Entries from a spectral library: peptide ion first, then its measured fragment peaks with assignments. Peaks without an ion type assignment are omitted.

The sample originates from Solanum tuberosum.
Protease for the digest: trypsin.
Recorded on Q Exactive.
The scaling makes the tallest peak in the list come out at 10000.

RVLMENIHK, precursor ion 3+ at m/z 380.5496
102.0561 3765 [immonium E]
110.0725 8112 [immonium H]
112.0881 1114 [immonium R-NH3]
129.1013 10000 [y1-H2O]
147.1136 5180 [y1]
256.1773 3477 [b2]
266.1602 1947 [y2-H2O]
284.1711 2666 [y2]
341.2666 3780 [a3]
369.2613 8927 [b3]
472.3096 1649 [a4]
500.3023 2854 [b4]
511.2997 850 [y4]
622.3290 920 [y5-H2O]
629.3434 975 [b5]
640.3423 954 [y5]
Certainty: high, 99%

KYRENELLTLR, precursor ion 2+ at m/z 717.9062
112.0856 1523 [immonium R-NH3]
136.0770 2351 [immonium Y]
175.1198 10000 [y1]
615.4197 1929 [y5]
709.3963 3604 [p-NH3++]
820.3950 1795 [b6]
858.5072 1168 [y7]
916.4537 1135 [b7-NH3]
987.5435 2403 [y8]
1046.5598 1614 [b8]
1232.6932 1552 [a10]
1260.7046 1332 [b10]
1289.6814 1033 [y10-NH3]
Certainty: high, 99%

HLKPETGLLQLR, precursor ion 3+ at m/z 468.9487
102.0539 504 [immonium E]
110.0725 10000 [immonium H]
158.0926 1143 [y1-NH3]
171.1130 1194 [internal GL]
175.1185 3767 [y1]
223.1559 2812 [a2]
251.1497 4893 [b2]
288.2001 1722 [y2]
344.6926 646 [b6-H2O++]
379.2455 737 [b3]
382.2086 725 [b7++]
399.2382 830 [y3-NH3]
416.2621 4863 [y3]
429.7435 424 [b8-H2O++]
462.9454 890 [p-H2O+++]
529.3468 7749 [y4]
699.4510 5200 [y6]
763.4112 510 [b7]
800.4991 2905 [y7]
929.5400 522 [y8]
1026.5962 1201 [y9]
Certainty: high, 99%

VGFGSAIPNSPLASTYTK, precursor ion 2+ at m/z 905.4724
120.0819 4226 [immonium F]
129.1010 2037 [a2]
136.0766 1066 [immonium Y]
147.1104 1178 [y1]
205.0986 934 [internal GF]
248.1602 847 [y2]
262.1193 813 [internal GFG]
329.1805 649 [internal GSAI]
349.1533 570 [internal GFGS]
411.2226 601 [y3]
491.2617 1458 [a6]
501.2464 3101 [b6-H2O]
512.2744 842 [y4]
519.2568 1759 [b6]
580.3089 920 [internal PNSPLA]
599.3035 1804 [y5]
604.3453 1254 [a7]
614.3300 1254 [b7-H2O]
632.3395 757 [b7]
670.3403 1322 [y6]
880.4785 2103 [y8]
967.5109 1072 [y9]
1160.5920 1056 [y11-H2O]
1178.6056 10000 [y11]
1291.6901 739 [y12]
Certainty: high, 99%

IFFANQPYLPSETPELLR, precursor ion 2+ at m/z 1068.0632
120.0818 3706 [immonium F]
136.0764 896 [immonium Y]
175.1196 1527 [y1]
191.1174 480 [internal FA-CO]
219.1134 1013 [internal FA]
243.1097 2013 [internal NQ]
295.1444 1234 [internal FF]
314.1460 1248 [internal ANQ]
333.1559 1445 [internal FAN]
366.1815 1066 [internal FFA]
374.2072 968 [internal PYL]
408.2287 2607 [b3]
415.1839 422 [internal PSET]
427.2166 389 [internal LPSE]
461.2143 1342 [internal FANQ]
565.3157 379 [a5]
576.2828 747 [b5-NH3]
593.3094 911 [b5]
610.3510 582 [y5-NH3]
627.3817 1812 [y5]
704.3395 1140 [b6-NH3]
721.3655 1231 [b6]
728.4304 1719 [y6]
762.9055 434 [y13-H2O++]
944.5059 380 [y8]
1023.5419 472 [y9-H2O]
1041.5574 10000 [y9]
1154.6406 1153 [y10]
1317.7047 693 [y11]
1414.7567 7334 [y12]
Certainty: high, 99%

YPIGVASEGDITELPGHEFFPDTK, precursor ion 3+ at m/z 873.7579
102.0561 2168 [immonium E]
110.0724 2693 [immonium H]
120.0817 1504 [immonium F]
129.1013 4329 [y1-H2O]
136.0764 4412 [immonium Y]
147.1115 2645 [y1]
197.1281 1020 [internal IT-H2O]
215.1380 664 [internal IT]
228.1348 844 [internal GVA]
233.1312 4730 [a2]
248.1606 10000 [y2]
261.1238 5276 [b2]
267.1081 719 [internal HE]
268.1645 2417 [internal PIG]
292.1407 1000 [internal PGH]
363.1876 695 [y3]
367.2321 1952 [internal PIGV]
374.2071 1042 [b3]
421.1824 1574 [internal PGHE]
431.2293 1816 [b4]
438.2687 1066 [internal PIGVA]
442.2113 1161 [y7++]
510.7432 1013 [y8++]
530.2985 1532 [b5]
568.2512 1790 [internal PGHEF]
587.7794 3052 [y10++]
601.3282 1031 [b6]
607.3087 1644 [y5]
644.3209 788 [y11++]
715.3181 3796 [internal PGHEFF]
754.3762 1337 [y6]
883.4158 1148 [y7]
989.4570 2661 [b10]
1077.4989 806 [y9]
1102.5422 676 [b11]
1174.5515 5199 [y10]
1287.6348 683 [y11]
Certainty: high, 99%